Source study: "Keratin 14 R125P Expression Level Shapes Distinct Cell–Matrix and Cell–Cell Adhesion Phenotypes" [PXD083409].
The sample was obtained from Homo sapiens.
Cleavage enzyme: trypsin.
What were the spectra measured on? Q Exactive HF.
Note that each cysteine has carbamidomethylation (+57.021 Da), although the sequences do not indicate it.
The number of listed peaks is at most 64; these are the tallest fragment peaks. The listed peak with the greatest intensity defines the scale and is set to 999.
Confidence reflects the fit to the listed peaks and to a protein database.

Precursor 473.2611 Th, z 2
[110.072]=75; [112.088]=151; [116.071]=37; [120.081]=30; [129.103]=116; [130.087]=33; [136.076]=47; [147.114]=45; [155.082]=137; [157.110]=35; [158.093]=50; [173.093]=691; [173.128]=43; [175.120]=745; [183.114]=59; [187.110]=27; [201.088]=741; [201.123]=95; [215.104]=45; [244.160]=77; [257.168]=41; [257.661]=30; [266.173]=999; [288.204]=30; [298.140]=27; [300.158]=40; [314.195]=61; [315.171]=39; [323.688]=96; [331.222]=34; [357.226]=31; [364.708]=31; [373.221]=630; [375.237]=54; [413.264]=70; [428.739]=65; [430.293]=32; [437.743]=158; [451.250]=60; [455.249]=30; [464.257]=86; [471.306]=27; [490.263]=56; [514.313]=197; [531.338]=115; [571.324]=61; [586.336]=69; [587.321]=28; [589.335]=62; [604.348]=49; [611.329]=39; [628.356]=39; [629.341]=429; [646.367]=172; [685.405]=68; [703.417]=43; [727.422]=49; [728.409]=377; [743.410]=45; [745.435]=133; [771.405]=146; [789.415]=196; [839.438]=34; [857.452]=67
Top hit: AEVDTVRR, probability 99%
Formula: C38H68N14O14; Precursor error: +3.9 ppm; Explained intensity: 82%; Cleavages seen: 7 of 7; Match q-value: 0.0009; From protein: Plectin (PLEC, Q15149); Protein positions: 3148-3155; Taxon: Homo sapiens; Order not fixed by the main ion series: none
Peaks accounted for: [(175.12, "y1"), (331.22, "y2"), (430.29, "y3"), (531.34, "y4"), (266.17, "y4^2+"), (646.37, "y5"), (323.69, "y5^2+"), (745.44, "y6"), (373.22, "y6^2+"), (437.74, "y7^2+"), (201.09, "b2"), (300.16, "b3"), (771.41, "b7"), (157.11, "y1-H2O"), (158.09, "y1-NH3"), (314.20, "y2-NH3"), (413.26, "y3-NH3"), (514.31, "y4-NH3"), (257.17, "y4-H2O^2+"), (257.66, "y4-NH3^2+"), (628.36, "y5-H2O"), (629.34, "y5-NH3"), (315.17, "y5-NH3^2+"), (727.42, "y6-H2O"), (728.41, "y6-NH3"), (364.71, "y6-NH3^2+"), (857.45, "y7-NH3"), (428.74, "y7-H2O^2+"), (173.09, "a2"), (743.41, "a7"), (464.26, "prec-H2O^2+"), (173.13, "int TV-CO"), (183.11, "int TV-H2O"), (187.11, "int VD-CO"), (201.12, "int TV"), (215.10, "int VD"), (357.23, "int TVR"), (112.09, "immonium R-NH3")]